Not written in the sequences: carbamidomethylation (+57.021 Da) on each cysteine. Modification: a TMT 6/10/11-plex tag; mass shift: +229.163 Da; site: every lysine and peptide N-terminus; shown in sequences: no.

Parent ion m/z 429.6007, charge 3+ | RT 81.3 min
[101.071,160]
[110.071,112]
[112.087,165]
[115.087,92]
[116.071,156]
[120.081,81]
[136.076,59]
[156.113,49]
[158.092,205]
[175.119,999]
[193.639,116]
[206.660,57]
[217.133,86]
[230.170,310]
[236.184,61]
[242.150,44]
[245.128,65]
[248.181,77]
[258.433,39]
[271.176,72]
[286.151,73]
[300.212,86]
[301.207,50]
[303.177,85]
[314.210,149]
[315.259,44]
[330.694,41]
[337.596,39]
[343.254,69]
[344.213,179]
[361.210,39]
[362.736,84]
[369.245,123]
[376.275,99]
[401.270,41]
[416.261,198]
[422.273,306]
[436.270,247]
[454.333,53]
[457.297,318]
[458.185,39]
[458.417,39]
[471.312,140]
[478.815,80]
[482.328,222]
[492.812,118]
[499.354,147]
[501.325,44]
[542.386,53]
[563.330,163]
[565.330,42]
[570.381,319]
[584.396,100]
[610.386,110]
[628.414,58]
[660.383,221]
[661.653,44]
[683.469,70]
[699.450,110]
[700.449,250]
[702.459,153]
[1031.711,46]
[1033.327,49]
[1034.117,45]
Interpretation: RLQPFLQR [99%]
Modifications: only the fixed ones | Backbone bonds with an ion: 7 of 7 | From protein: Large proline-rich protein BAG6 (Bag6, Q9Z1R2) | Location: 290-297 | Residues whose order the peaks leave open: none
Identified fragments:
[101.071,160] "imm(Q)"
[110.071,112] "?"
[112.087,165] "imm(R-NH3)"
[115.087,92] "?"
[116.071,156] "?"
[120.081,81] "imm(F)"
[136.076,59] "?"
[156.113,49] "?"
[158.092,205] "y1-NH3"
[175.119,999] "y1"
[193.639,116] "b1++"
[206.660,57] "?"
[217.133,86] "int. PF-CO"
[230.170,310] "tag ion"
[236.184,61] "?"
[242.150,44] "int. LQ"
[245.128,65] "int. PF"
[248.181,77] "?"
[258.433,39] "?"
[271.176,72] "?"
[286.151,73] "y2-NH3"
[300.212,86] "?"
[301.207,50] "?"
[303.177,85] "y2"
[314.210,149] "b3++"
[315.259,44] "?"
[330.694,41] "y5++"
[337.596,39] "?"
[343.254,69] "?"
[344.213,179] "?"
[361.210,39] "?"
[362.736,84] "b4++"
[369.245,123] "?"
[376.275,99] "?"
[401.270,41] "?"
[416.261,198] "y3"
[422.273,306] "?"
[436.270,247] "b5++"
[454.333,53] "?"
[457.297,318] "?"
[458.185,39] "?"
[458.417,39] "?"
[471.312,140] "?"
[478.815,80] "?"
[482.328,222] "b2-NH3"
[492.812,118] "b6++"
[499.354,147] "b2"
[501.325,44] "?"
[542.386,53] "?"
[563.330,163] "y4"
[565.330,42] "?"
[570.381,319] "?"
[584.396,100] "?"
[610.386,110] "b3-NH3"
[628.414,58] "?"
[660.383,221] "y5"
[661.653,44] "?"
[683.469,70] "?"
[699.450,110] "?"
[700.449,250] "?"
[702.459,153] "?"
[1031.711,46] "?"
[1033.327,49] "?"
[1034.117,45] "?"

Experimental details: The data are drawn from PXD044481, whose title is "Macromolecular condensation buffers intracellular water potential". organism=Mus musculus. Sample details: material: primary lung fibroblasts; tmt channels: control, hypoosmotic, hyperosmotic, low temperature, high temperature (duplicates) mixed in one run. The digesting enzyme was trypsin. Instrument used: Q Exactive. Fragmentation used: HCD.